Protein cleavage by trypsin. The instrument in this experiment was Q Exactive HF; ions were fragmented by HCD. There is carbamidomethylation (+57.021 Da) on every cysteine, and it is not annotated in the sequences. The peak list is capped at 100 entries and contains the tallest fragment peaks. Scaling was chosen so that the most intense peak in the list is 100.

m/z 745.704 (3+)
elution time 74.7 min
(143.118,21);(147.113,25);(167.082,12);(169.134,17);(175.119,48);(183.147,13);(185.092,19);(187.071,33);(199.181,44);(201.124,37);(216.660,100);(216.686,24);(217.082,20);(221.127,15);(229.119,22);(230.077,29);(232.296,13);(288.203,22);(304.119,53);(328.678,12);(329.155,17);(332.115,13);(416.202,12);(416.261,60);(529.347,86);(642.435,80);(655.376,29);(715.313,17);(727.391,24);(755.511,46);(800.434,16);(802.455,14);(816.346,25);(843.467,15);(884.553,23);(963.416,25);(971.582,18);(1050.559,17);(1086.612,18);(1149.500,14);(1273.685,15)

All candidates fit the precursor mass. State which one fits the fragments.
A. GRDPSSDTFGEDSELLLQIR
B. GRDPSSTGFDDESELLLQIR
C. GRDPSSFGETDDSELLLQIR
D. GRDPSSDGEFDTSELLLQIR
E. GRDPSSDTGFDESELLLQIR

The answer is A, GRDPSSDTFGEDSELLLQIR. For the b and y ions, the match counts are 14 for A, 9 for B, 11 for C, 10 for D and 11 for E.

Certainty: 0.99
Fragment matches: 167.082 is int PS-H2O; 175.119 is y(1); 185.092 is int PS; 187.071 is int GE; 217.082 is int DT; 288.203 is y(2); 329.155 is b(3); 416.261 is y(3); 529.347 is y(4); 642.435 is y(5); 715.313 is b(7); 755.511 is y(6); 816.346 is b(8); 884.553 is y(7); 963.416 is b(9); 971.582 is y(8); 1086.612 is y(9); 1149.500 is b(11)